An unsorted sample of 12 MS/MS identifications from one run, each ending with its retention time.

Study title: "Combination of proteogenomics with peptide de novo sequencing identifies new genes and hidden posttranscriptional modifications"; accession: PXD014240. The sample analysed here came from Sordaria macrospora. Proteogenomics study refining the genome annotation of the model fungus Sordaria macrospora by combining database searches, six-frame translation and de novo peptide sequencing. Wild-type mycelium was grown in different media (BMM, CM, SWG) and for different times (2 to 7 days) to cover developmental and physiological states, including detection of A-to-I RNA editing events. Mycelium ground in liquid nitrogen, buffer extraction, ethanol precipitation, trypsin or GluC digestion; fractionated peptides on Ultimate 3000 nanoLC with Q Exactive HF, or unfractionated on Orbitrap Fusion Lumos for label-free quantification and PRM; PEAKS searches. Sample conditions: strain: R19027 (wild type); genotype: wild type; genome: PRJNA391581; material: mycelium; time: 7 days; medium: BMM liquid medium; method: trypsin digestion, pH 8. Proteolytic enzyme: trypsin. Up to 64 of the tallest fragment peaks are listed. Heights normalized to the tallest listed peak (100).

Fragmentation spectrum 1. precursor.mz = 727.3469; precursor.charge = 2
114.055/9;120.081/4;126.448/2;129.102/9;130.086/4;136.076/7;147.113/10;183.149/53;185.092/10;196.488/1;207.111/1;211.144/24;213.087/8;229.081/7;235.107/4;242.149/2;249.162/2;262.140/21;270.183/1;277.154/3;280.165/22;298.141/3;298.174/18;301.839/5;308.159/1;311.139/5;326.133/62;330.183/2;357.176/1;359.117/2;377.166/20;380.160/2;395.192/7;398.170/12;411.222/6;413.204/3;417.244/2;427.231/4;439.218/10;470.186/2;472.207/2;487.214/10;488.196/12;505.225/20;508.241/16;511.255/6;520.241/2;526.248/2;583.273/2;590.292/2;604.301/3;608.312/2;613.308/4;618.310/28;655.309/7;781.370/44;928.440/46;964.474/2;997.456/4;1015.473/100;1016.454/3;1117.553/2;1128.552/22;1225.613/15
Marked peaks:
  147.113 y1 +K
  262.140 y2 +D
  377.166 y3 +D
  505.225 y4 +Q
  618.310 y5 +L
  781.370 y6 +Y
  928.440 y7 +F
  1015.473 y8 +S
  508.241 y8^2+
  1128.552 y9 +L
  1225.613 y10 +P
  613.308 y10^2+
  114.055 b1 +(ac)-A
  229.081 b2 +D
  326.133 b3 +P
  439.218 b4 +L
  526.248 b5 +S
  129.102 y1-H2O
  130.086 y1-NH3
  487.214 y4-H2O
  488.196 y4-NH3
  997.456 y8-H2O
  604.301 y10-H2O^2+
  655.309 b6-H2O
  298.141 a3
  411.222 a4
  183.149 internal-PL-CO
  185.092 internal-DP-CO
  207.111 internal-SF-CO
  211.144 internal-PL
  213.087 internal-DP
  235.107 internal-SF
  242.149 internal-LQ
  249.162 internal-YL-CO
  277.154 internal-YL
  280.165 internal-PLS-H2O
  298.174 internal-PLS
  311.139 internal-FY
  357.176 internal-LQD
  359.117 internal-QDD
  380.160 internal-SFY-H2O
  398.170 internal-SFY
  413.204 internal-DPLS
  472.207 internal-LQDD
  511.255 internal-LSFY
  520.241 internal-YLQD
  608.312 internal-PLSFY
  120.081 imm F
  136.076 imm Y
Call: (ac)-ADPLSFYLQDDK, high
Retention time: 94.4 min

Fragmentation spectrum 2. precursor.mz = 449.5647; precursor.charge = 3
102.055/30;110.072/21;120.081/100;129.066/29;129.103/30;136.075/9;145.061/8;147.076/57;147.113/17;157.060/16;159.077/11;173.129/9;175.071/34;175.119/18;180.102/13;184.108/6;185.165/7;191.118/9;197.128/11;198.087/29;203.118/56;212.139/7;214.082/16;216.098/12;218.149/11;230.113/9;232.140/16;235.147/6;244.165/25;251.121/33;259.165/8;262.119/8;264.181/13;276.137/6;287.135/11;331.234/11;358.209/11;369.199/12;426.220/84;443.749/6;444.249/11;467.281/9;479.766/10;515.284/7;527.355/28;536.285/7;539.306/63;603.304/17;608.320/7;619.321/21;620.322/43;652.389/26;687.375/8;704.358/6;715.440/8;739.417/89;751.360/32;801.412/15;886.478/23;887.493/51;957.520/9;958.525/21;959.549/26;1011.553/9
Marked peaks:
  175.119 y1 +R
  232.140 y2 +G
  369.199 y3 +H
  426.220 y4 +G
  539.306 y5 +L
  652.389 y6 +L
  739.417 y7 +S
  886.478 y8 +F
  443.749 y8^2+
  957.520 y9 +A
  175.071 b2 +SS
  157.060 b2-H2O
  214.082 b3-H2O
  147.076 a2
  145.061 internal-SG
  159.077 internal-SA
  198.087 internal-GSA-H2O
  216.098 internal-GSA
  230.113 internal-SAA
  287.135 internal-GSAA
  110.072 imm H
  120.081 imm F
Call: SSGSAAFSLLGHGR, high
Retention time: 35.3 min

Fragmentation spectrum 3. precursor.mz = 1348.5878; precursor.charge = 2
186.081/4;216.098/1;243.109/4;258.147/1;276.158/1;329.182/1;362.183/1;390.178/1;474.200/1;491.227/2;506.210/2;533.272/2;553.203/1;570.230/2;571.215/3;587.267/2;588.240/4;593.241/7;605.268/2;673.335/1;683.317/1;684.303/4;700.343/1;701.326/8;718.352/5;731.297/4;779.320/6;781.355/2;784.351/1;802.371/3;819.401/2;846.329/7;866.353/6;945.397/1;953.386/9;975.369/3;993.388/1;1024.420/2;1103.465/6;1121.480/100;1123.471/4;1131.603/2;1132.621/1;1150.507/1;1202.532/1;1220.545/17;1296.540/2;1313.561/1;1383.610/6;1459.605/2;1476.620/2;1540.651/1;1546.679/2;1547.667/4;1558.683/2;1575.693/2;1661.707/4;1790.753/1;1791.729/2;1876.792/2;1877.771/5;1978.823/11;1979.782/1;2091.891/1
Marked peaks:
  276.158 y2 +EK
  506.210 y4 +DD
  593.241 y5 +S
  779.320 y6 +W
  866.353 y7 +S
  953.386 y8 +S
  1024.420 y9 +A
  1121.480 y10 +P
  1220.545 y11 +V
  1383.610 y12 +Y
  1546.679 y13 +Y
  1661.707 y14 +D
  1790.753 y15 +E
  1877.771 y16 +S
  1978.823 y17 +T
  2091.891 y18 +I
  1103.465 y19^2+ +N
  243.109 b3 +NAG
  390.178 b4 +F
  491.227 b5 +T
  605.268 b6 +N
  718.352 b7 +I
  819.401 b8 +T
  1150.507 b11 +SED
  1313.561 b12 +Y
  1476.620 b13 +Y
  1575.693 b14 +V
  258.147 y2-H2O
  1202.532 y11-H2O
  474.200 b5-NH3
  588.240 b6-NH3
  700.343 b7-H2O
  701.326 b7-NH3
  802.371 b8-NH3
  1296.540 b12-NH3
  1459.605 b13-NH3
  1558.683 b14-NH3
  362.183 a4
  216.098 internal-TN
  329.182 internal-TNI
Call: NAGFTNITSEDYYVPASSWSDDEK, high
Retention time: 70.0 min

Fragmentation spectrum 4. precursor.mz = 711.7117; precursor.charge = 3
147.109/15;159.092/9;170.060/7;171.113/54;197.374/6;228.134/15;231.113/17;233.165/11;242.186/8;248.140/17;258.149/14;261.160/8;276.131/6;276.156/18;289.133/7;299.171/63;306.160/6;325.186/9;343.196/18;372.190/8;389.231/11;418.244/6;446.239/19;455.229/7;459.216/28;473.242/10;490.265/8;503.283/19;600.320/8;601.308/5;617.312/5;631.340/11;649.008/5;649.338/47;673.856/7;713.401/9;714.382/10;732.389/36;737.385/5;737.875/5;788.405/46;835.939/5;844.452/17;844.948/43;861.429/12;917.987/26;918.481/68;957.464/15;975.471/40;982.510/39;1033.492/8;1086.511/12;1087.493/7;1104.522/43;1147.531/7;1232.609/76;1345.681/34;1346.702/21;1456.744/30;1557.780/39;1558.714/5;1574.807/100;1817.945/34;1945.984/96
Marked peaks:
  276.156 y2 +EK
  503.283 y4 +NI
  631.340 y5 +Q
  732.389 y6 +T
  861.429 y7 +E
  975.471 y8 +N
  1104.522 y9 +E
  1232.609 y10 +K
  1345.681 y11 +L
  737.385 y12^2+ +Q
  1574.807 y13 +T
  844.452 y14^2+ +I
  917.987 y15^2+ +F
  171.113 b2 +AV
  299.171 b3 +Q
  446.239 b4 +F
  258.149 y2-H2O
  714.382 y6-H2O
  957.464 y8-H2O
  1086.511 y9-H2O
  1087.493 y9-NH3
  1456.744 y12-NH3
  1557.780 y13-NH3
  835.939 y14-NH3^2+
  1817.945 y15-NH3
  1945.984 y16-NH3
  418.244 a4
  228.134 internal-VQ
  233.165 internal-FI-CO
  242.186 internal-LK
  261.160 internal-FI
  325.186 internal-ITQ-H2O
  343.196 internal-ITQ
  372.190 internal-KEN
  490.265 internal-QFIT
Call: AVQFITQLKENETQNIEK, high
Retention time: 46.3 min

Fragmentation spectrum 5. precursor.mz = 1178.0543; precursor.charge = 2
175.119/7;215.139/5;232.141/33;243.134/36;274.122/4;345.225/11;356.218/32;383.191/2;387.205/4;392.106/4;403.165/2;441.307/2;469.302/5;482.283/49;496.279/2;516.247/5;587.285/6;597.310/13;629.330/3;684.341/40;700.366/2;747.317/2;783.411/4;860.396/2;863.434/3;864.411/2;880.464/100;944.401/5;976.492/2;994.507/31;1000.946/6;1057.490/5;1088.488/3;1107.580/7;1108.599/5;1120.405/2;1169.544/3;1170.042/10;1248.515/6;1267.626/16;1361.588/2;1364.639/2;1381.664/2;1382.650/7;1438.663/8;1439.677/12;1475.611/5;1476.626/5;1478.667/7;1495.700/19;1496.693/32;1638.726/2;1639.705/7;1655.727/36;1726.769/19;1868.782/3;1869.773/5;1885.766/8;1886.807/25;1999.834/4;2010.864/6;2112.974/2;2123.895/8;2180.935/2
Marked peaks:
  175.119 y1 +R
  232.141 y2 +G
  345.225 y3 +I
  482.283 y4 +H
  597.310 y5 +D
  684.341 y6 +S
  783.411 y7 +V
  880.464 y8 +P
  994.507 y9 +N
  1107.580 y10 +L
  1267.626 y11 +C(cam)
  1381.664 y12 +N
  1495.700 y14 +GG
  1655.727 y15 +C(cam)
  1726.769 y16 +A
  1886.807 y17 +C(cam)
  2112.974 y19 +LL
  243.134 b2 +IE
  356.218 b3 +L
  469.302 b4 +L
  629.330 b5 +C(cam)
  700.366 b6 +A
  860.396 b7 +C(cam)
  1088.488 b10 +GGN
  1248.515 b11 +C(cam)
  1361.588 b12 +L
  2010.864 b18
  863.434 y8-NH3
  976.492 y9-H2O
  1364.639 y12-NH3
  1478.667 y14-NH3
  1868.782 y17-H2O
  1869.773 y17-NH3
  215.139 a2
  441.307 a4
  1169.544 precursor-NH3^2+
  274.122 internal-LC(cam)
  387.205 internal-LLC(cam)
  392.106 internal-C(cam)AC(cam)
  516.247 internal-ELLC(cam)
  1496.693 y14 iso1
Call: IELLC(cam)AC(cam)GGNC(cam)LNPVSDHIGR, high
Retention time: 58.5 min

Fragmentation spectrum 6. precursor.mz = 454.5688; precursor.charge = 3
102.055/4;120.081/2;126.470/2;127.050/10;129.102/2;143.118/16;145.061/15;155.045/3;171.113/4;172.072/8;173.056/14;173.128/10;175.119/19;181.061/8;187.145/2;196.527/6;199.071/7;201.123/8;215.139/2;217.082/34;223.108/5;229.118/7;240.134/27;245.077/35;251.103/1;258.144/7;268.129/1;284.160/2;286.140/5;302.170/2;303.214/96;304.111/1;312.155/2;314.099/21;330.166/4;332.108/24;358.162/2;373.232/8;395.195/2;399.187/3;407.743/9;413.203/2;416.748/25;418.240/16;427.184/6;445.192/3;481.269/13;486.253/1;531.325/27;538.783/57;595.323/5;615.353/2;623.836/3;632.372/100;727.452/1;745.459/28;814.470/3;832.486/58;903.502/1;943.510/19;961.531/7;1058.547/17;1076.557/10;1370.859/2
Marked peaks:
  175.119 y1 +R
  303.214 y2 +K
  418.240 y3 +D
  531.325 y4 +L
  632.372 y5 +T
  745.459 y6 +L
  373.232 y6^2+
  832.486 y7 +S
  416.748 y7^2+
  961.531 y8 +E
  481.269 y8^2+
  1076.557 y9 +D
  538.783 y9^2+
  595.323 y10^2+ +I
  623.836 y11^2+ +G
  173.056 b2 +DG
  286.140 b3 +I
  727.452 y6-H2O
  814.470 y7-H2O
  407.743 y7-H2O^2+
  1058.547 y9-H2O
  155.045 b2-H2O
  268.129 b3-H2O
  145.061 a2
  258.144 a3
  143.118 internal-GI-CO
  171.113 internal-GI
  173.128 internal-SL-CO
  187.145 internal-LT-CO
  199.071 internal-ES-H2O
  201.123 internal-SL
  215.139 internal-LT
  217.082 internal-ES
  229.118 internal-ID
  245.077 internal-DE
  284.160 internal-SLT-H2O
  302.170 internal-SLT
  312.155 internal-ESL-H2O
  314.099 internal-DES-H2O
  330.166 internal-ESL
  332.108 internal-DES
  358.162 internal-IDE
  445.192 internal-IDES
  102.055 imm E
Call: DGIDESLTLDKR, high
Retention time: 36.4 min

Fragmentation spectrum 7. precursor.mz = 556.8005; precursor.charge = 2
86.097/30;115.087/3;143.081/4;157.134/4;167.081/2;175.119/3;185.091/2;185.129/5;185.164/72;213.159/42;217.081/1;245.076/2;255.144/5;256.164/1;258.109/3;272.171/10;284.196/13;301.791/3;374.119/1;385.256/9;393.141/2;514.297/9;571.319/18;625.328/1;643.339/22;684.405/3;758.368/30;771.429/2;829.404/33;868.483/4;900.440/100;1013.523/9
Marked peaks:
  175.119 y1 +R
  272.171 y2 +P
  385.256 y3 +L
  514.297 y4 +E
  643.339 y5 +E
  758.368 y6 +D
  829.404 y7 +A
  900.440 y8 +A
  1013.523 y9 +L
  213.159 b2 +VL
  284.196 b3 +A
  255.144 y2-NH3
  625.328 y5-H2O
  185.164 a2
  115.087 internal-AA-CO
  143.081 internal-AA
  157.134 internal-LA-CO
  185.129 internal-LA
  256.164 internal-LAA
  258.109 internal-AAD
  374.119 internal-DEE
  86.097 imm L/I
Call: VLAADEELPR, high
Likely also present: EDPSLPEAVR/2 at m/z 556.78, with b2 245.076, y5 571.319, y6 684.405, y7 771.429, y8 868.483
Retention time: 34.0 min

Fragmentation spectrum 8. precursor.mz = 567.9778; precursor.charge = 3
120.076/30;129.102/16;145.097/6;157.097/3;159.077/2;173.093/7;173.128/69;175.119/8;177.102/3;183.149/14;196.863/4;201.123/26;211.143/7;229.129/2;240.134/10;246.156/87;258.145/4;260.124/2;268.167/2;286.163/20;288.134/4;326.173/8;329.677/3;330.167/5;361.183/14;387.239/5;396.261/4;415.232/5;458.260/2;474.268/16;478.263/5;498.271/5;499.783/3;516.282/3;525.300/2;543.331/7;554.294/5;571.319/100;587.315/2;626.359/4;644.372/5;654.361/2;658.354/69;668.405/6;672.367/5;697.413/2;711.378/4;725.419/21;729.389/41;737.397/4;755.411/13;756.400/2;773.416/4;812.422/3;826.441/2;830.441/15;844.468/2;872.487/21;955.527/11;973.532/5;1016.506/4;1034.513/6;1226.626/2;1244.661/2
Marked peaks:
  175.119 y1 +R
  246.156 y2 +A
  361.183 y3 +D
  474.268 y4 +L
  571.319 y5 +P
  286.163 y5^2+
  658.354 y6 +S
  329.677 y6^2+
  729.389 y7 +A
  830.441 y8 +T
  1244.661 y12
  201.123 b2 +SL
  330.167 b3 +E
  458.260 b4 +K
  668.405 b6 +PI
  725.419 b7 +G
  872.487 b8 +F
  973.532 b9 +T
  229.129 y2-NH3
  554.294 y5-NH3
  711.378 y7-H2O
  812.422 y8-H2O
  1016.506 y10-H2O
  955.527 b9-H2O
  478.263 b9-H2O^2+
  173.128 a2
  145.097 internal-TA-CO
  159.077 internal-AS
  173.093 internal-TA
  183.149 internal-PI-CO
  211.143 internal-PI
  240.134 internal-EK-H2O
  258.145 internal-EK
  260.124 internal-TAS
  268.167 internal-PIG
  326.173 internal-PLD
  396.261 internal-KPIG
  415.232 internal-PIGF
  516.282 internal-PIGFT
  587.315 internal-PIGFTA
Call: SLEKPIGFTASPLDAR, high
Retention time: 48.9 min

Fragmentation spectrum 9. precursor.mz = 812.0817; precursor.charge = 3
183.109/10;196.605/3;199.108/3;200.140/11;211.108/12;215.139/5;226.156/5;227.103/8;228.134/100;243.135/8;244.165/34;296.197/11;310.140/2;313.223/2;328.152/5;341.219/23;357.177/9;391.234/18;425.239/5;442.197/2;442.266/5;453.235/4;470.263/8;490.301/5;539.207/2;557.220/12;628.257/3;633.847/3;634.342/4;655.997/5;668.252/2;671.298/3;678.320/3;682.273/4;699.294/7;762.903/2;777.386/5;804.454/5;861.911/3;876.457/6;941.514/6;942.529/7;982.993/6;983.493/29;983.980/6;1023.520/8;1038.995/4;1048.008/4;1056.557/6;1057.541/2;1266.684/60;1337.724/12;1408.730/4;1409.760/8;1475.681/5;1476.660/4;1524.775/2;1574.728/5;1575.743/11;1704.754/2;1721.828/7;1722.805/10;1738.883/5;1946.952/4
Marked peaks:
  244.165 y2 +PK
  391.234 y3 +F
  490.301 y4 +V
  804.454 y7 +SQV
  941.514 y8 +H
  1056.557 y9 +D
  1266.684 y11 +PI
  633.847 y11^2+
  1337.724 y12 +A
  1738.883 y16
  982.993 y18^2+ +PE
  228.134 b2 +LN
  341.219 b3 +I
  470.263 b4 +E
  226.156 y2-H2O
  1721.828 y16-NH3
  1946.952 y18-H2O
  1038.995 y19-NH3^2+
  211.108 b2-NH3
  453.235 b4-NH3
  1475.681 b14-H2O
  200.140 a2
  313.223 a3
  442.266 a4
  199.108 internal-EP-CO
  215.139 internal-IE-CO
  227.103 internal-EP
  243.135 internal-IE
  310.140 internal-PET-H2O
  328.152 internal-PET
  357.177 internal-NIE
  442.197 internal-PETN
  557.220 internal-PETND
  628.257 internal-PETNDA
  678.320 internal-PIDHSQ
Call: LNIEPETNDAAPIDHSQVVFPK, high
Retention time: 57.7 min

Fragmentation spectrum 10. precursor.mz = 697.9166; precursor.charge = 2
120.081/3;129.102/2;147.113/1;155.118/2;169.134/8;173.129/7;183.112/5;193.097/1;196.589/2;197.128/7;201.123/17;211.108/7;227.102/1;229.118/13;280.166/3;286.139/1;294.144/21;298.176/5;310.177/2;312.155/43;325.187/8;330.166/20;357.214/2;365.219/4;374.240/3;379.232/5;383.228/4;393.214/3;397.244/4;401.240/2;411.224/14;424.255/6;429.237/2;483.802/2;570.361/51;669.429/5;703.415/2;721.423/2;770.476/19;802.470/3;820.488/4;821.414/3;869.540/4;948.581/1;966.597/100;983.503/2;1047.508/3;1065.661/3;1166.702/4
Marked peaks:
  147.113 y1 +K
  374.240 y3 +QV
  570.361 y5 +PV
  669.429 y6 +V
  770.476 y7 +T
  869.540 y8 +V
  966.597 y9 +P
  483.802 y9^2+
  1065.661 y10 +V
  1166.702 y11 +T
  229.118 b2 +EV
  330.166 b3 +T
  429.237 b4 +V
  129.102 y1-H2O
  357.214 y3-NH3
  948.581 y9-H2O
  211.108 b2-H2O
  312.155 b3-H2O
  411.224 b4-H2O
  201.123 a2
  401.240 a4
  169.134 internal-VP-CO
  197.128 internal-VP
  280.166 internal-TVP-H2O
  298.176 internal-TVP
  325.187 internal-PVQ
  397.244 internal-VTVP
  424.255 internal-VPVQ
Call: EVTVPVTVPVQVK, high
Retention time: 61.1 min

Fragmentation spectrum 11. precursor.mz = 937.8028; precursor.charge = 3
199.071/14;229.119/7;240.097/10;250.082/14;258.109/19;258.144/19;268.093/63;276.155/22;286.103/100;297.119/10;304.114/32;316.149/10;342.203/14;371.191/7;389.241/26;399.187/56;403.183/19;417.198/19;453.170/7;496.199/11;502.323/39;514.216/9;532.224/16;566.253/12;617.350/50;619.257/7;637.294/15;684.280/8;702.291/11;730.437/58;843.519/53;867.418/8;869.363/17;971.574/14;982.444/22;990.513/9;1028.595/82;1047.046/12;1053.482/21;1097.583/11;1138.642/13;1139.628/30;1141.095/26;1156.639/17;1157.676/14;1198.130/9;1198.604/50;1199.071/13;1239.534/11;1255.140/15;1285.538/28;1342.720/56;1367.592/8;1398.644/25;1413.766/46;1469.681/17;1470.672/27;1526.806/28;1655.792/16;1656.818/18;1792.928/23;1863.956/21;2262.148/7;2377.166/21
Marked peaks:
  276.155 y2 +EK
  389.241 y3 +L
  502.323 y4 +L
  617.350 y5 +D
  730.437 y6 +L
  843.519 y7 +L
  971.574 y8 +Q
  1028.595 y9 +G
  1156.639 y10 +Q
  1342.720 y12 +GE
  1413.766 y13 +A
  1792.928 y16 +HEL
  1863.956 y17 +A
  304.114 b3 +(ac)-SSS
  417.198 b4 +L
  532.224 b5 +D
  619.257 b6 +S
  1285.538 b12
  1398.644 b13 +L
  1469.681 b14 +A
  258.144 y2-H2O
  1138.642 y10-H2O
  1139.628 y10-NH3
  2262.148 y21-H2O
  2377.166 y22-H2O
  199.071 b2-H2O
  286.103 b3-H2O
  399.187 b4-H2O
  514.216 b5-H2O
  702.291 b7-H2O
  229.119 internal-LD
  240.097 internal-EQ-H2O
  258.109 internal-EQ
  316.149 internal-SLD
  342.203 internal-LLD
  371.191 internal-ELAG
  403.183 internal-SSLD
  453.170 internal-DAHE
Call: (ac)-SSSLDSTLDAHELAGEQGQLLDLLEK, high
Retention time: 98.6 min

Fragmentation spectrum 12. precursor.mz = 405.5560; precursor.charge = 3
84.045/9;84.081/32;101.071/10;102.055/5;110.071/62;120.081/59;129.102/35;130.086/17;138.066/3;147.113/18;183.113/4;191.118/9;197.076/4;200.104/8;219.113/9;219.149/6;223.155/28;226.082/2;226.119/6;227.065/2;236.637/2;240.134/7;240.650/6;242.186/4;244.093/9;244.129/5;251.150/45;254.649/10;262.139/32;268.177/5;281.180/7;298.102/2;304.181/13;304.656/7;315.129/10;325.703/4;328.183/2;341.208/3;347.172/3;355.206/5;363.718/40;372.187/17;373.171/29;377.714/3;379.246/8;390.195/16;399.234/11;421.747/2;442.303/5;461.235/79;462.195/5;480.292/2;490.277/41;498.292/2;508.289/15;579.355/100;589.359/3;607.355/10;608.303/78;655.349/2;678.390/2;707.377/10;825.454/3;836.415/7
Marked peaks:
  147.113 y1 +K
  262.139 y2 +D
  390.195 y3 +Q
  461.235 y4 +A
  608.303 y5 +F
  304.656 y5^2+
  707.377 y6 +V
  836.415 y7 +E
  251.150 b2 +HL
  379.246 b3 +K
  508.289 b4 +E
  254.649 b4^2+
  607.355 b5 +V
  304.181 b5^2+
  377.714 b6^2+ +F
  825.454 b7 +A
  129.102 y1-H2O
  130.086 y1-NH3
  244.129 y2-H2O
  372.187 y3-H2O
  373.171 y3-NH3
  490.277 b4-H2O
  223.155 a2
  480.292 a4
  191.118 internal-FA-CO
  200.104 internal-AQ
  219.113 internal-FA
  242.186 internal-LK
  244.093 internal-QD
  315.129 internal-AQD
  347.172 internal-FAQ
  462.195 internal-FAQD
  84.045 imm E-H2O
  84.081 imm K-NH3
  101.071 imm Q
  102.055 imm E
  110.071 imm H
  120.081 imm F
Call: HLKEVFAQDK, high
Retention time: 8.8 min